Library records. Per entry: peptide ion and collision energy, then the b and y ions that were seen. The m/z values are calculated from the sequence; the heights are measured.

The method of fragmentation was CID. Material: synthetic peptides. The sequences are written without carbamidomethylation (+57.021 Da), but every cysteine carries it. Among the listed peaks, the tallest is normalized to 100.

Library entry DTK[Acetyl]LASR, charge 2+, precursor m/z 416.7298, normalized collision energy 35
mz 175.119 abund 18 "y1"
mz 217.082 abund 23 "b2"
mz 250.639 abund 2 "b4²⁺"
mz 262.151 abund 48 "y2"
mz 286.158 abund 3 "b5²⁺"
mz 308.692 abund 64 "y5²⁺"
mz 333.188 abund 76 "y3"
mz 359.216 abund 24 "y6²⁺"
mz 387.187 abund 56 "b3"
mz 446.272 abund 100 "y4"
mz 500.271 abund 32 "b4"
mz 571.309 abund 26 "b5"
mz 616.378 abund 61 "y5"
mz 658.341 abund 6 "b6"

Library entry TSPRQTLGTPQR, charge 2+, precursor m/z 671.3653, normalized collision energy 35
mz 286.140 abund 6 "b3"
mz 303.178 abund 2 "y2"
mz 400.230 abund 48 "y3"
mz 442.241 abund 22 "b4"
mz 501.278 abund 15 "y4"
mz 520.280 abund 19 "b10²⁺"
mz 528.799 abund 4 "y9²⁺"
mz 558.299 abund 61 "y5"
mz 570.299 abund 13 "b5"
mz 577.325 abund 100 "y10²⁺"
mz 584.309 abund 4 "b11²⁺"
mz 620.841 abund 15 "y11²⁺"
mz 772.431 abund 44 "y7"
mz 784.431 abund 20 "b7"
mz 841.453 abund 20 "b8"
mz 900.490 abund 70 "y8"
mz 942.500 abund 69 "b9"
mz 1039.553 abund 9 "b10"
mz 1056.591 abund 2 "y9"
mz 1167.612 abund 43 "b11"

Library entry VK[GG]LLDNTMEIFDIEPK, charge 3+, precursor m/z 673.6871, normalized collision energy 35
mz 228.152 abund 1 "b3²⁺"
mz 244.166 abund 25 "y2"
mz 284.694 abund 2 "b4²⁺"
mz 301.163 abund 1 "y5²⁺"
mz 342.214 abund 8 "b2"
mz 373.208 abund 35 "y3"
mz 374.697 abund 10 "y6²⁺"
mz 399.229 abund 1 "b6²⁺"
mz 431.239 abund 13 "y7²⁺"
mz 449.753 abund 12 "b7²⁺"
mz 455.298 abund 6 "b3"
mz 486.292 abund 16 "y4"
mz 495.761 abund 9 "y8²⁺"
mz 515.273 abund 17 "b8²⁺"
mz 561.281 abund 18 "y9²⁺"
mz 568.382 abund 6 "b4"
mz 579.795 abund 40 "b9²⁺"
mz 601.319 abund 43 "y5"
mz 611.805 abund 6 "y10²⁺"
mz 636.337 abund 74 "b10²⁺"
mz 683.409 abund 7 "b5"
mz 709.871 abund 29 "b11²⁺"
mz 726.340 abund 2 "y12²⁺"
mz 748.388 abund 100 "y6"
mz 767.385 abund 34 "b12²⁺"
mz 782.882 abund 3 "y13²⁺"
mz 797.452 abund 9 "b6"
mz 823.927 abund 79 "b13²⁺"
mz 839.424 abund 3 "y14²⁺"
mz 861.472 abund 40 "y7"
mz 888.448 abund 49 "b14²⁺"
mz 898.499 abund 20 "b7"
mz 936.974 abund 3 "b15²⁺"
mz 960.493 abund 2 "y15²⁺"
mz 990.514 abund 77 "y8"
mz 1029.540 abund 11 "b8"
mz 1121.555 abund 6 "y9"
mz 1158.582 abund 19 "b9"
mz 1271.666 abund 4 "b10"

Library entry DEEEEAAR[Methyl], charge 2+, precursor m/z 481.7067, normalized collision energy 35
mz 189.135 abund 10 "y1"
mz 245.077 abund 50 "b2"
mz 260.172 abund 19 "y2"
mz 331.209 abund 27 "y3"
mz 359.672 abund 10 "y6²⁺"
mz 374.119 abund 27 "b3"
mz 424.193 abund 7 "y7²⁺"
mz 460.251 abund 46 "y4"
mz 503.162 abund 19 "b4"
mz 589.294 abund 63 "y5"
mz 632.205 abund 13 "b5"
mz 703.242 abund 11 "b6"
mz 718.337 abund 100 "y6"
mz 774.279 abund 12 "b7"

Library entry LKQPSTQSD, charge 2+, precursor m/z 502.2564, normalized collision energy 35
mz 221.077 abund 12 "y2"
mz 242.186 abund 52 "b2"
mz 277.668 abund 1 "b5²⁺"
mz 349.135 abund 7 "y3"
mz 370.245 abund 62 "b3"
mz 392.222 abund 3 "b7²⁺"
mz 435.738 abund 29 "b8²⁺"
mz 445.714 abund 3 "y8²⁺"
mz 450.183 abund 15 "y4"
mz 467.298 abund 6 "b4"
mz 537.215 abund 4 "y5"
mz 554.330 abund 9 "b5"
mz 634.268 abund 74 "y6"
mz 655.377 abund 7 "b6"
mz 762.326 abund 100 "y7"
mz 783.436 abund 16 "b7"
mz 870.468 abund 3 "b8"
mz 890.421 abund 6 "y8"

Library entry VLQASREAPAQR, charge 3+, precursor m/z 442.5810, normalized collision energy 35
mz 175.119 abund 1 "y1"
mz 213.160 abund 20 "b2"
mz 236.137 abund 15 "y4²⁺"
mz 271.656 abund 1 "y5²⁺"
mz 303.178 abund 3 "y2"
mz 328.198 abund 4 "b6²⁺"
mz 341.218 abund 8 "b3"
mz 374.215 abund 3 "y3"
mz 392.719 abund 6 "b7²⁺"
mz 412.255 abund 3 "b4"
mz 414.228 abund 11 "y7²⁺"
mz 428.238 abund 39 "b8²⁺"
mz 457.744 abund 10 "y8²⁺"
mz 471.267 abund 46 "y4"
mz 493.262 abund 27 "y9²⁺"
mz 542.305 abund 2 "y5"
mz 557.292 abund 100 "y10²⁺"
mz 576.312 abund 4 "b11²⁺"
mz 613.834 abund 14 "y11²⁺"
mz 671.347 abund 2 "y6"
mz 784.431 abund 2 "b7"
mz 855.468 abund 5 "b8"

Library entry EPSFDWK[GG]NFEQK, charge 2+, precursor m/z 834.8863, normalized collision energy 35
mz 275.171 abund 18 "y2"
mz 314.135 abund 2 "b3"
mz 404.214 abund 18 "y3"
mz 454.235 abund 2 "y6²⁺"
mz 461.203 abund 6 "b4"
mz 547.275 abund 15 "y7²⁺"
mz 551.282 abund 32 "y4"
mz 576.230 abund 9 "b5"
mz 604.788 abund 19 "y8²⁺"
mz 633.283 abund 11 "b9²⁺"
mz 665.325 abund 100 "y5"
mz 678.323 abund 22 "y9²⁺"
mz 697.804 abund 2 "b10²⁺"
mz 721.839 abund 48 "y10²⁺"
mz 762.309 abund 9 "b6"
mz 770.365 abund 42 "y11²⁺"
mz 907.463 abund 62 "y6"
mz 1004.447 abund 9 "b7"
mz 1093.542 abund 71 "y7"
mz 1118.490 abund 3 "b8"
mz 1208.569 abund 36 "y8"
mz 1265.559 abund 3 "b9"
mz 1355.638 abund 3 "y9"
mz 1394.601 abund 7 "b10"
mz 1442.670 abund 4 "y10"
mz 1522.660 abund 4 "b11"